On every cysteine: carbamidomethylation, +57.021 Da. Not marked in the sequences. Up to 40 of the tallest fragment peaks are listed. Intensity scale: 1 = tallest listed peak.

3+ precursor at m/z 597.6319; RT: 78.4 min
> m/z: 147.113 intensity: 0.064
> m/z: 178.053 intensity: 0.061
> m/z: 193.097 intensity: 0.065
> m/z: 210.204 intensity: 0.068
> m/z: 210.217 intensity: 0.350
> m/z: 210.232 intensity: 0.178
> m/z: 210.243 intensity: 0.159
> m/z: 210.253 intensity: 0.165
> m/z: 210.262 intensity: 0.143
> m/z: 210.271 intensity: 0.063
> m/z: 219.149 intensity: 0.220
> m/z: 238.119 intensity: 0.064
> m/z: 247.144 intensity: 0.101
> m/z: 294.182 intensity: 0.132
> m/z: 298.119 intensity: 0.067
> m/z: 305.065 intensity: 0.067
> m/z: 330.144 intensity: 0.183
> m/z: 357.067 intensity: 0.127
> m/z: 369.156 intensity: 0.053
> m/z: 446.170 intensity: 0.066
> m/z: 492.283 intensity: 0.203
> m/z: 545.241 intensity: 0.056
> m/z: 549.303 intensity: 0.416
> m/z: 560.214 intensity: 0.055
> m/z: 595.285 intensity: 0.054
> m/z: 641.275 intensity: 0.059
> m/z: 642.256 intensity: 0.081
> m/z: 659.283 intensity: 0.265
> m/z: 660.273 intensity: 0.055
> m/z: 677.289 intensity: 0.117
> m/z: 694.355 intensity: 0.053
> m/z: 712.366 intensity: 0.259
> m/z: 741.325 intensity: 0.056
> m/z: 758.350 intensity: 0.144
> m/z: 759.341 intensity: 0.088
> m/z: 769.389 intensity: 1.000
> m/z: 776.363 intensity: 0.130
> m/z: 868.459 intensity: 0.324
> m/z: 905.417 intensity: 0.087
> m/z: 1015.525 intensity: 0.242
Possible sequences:
#1 VNSM(+15.99)QTVFVGYGPTFK	0.99
Chemical formula: C82H123N19O24S
Matched intensity: 63%
Bonds covered: 9 of 15
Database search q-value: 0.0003
Fragment annotation:
y1	147.113
int. VF-CO	219.149
int. VF	247.144
y2	294.182
y4	492.283
y5	549.303
b6-H2O	659.283
b6-NH3	660.273
b6	677.289
y6-H2O	694.355
y6	712.366
b7-H2O	758.350
b7-NH3	759.341
y7	769.389
b7	776.363
y8	868.459
b8-H2O	905.417
y9	1015.525

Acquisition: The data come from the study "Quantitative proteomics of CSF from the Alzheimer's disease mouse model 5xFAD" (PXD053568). organism=Mus musculus. Sample conditions: material: cerebrospinal fluid. Protein digestion was performed with trypsin. Mass spectrometer Q Exactive HF, fragmentation HCD.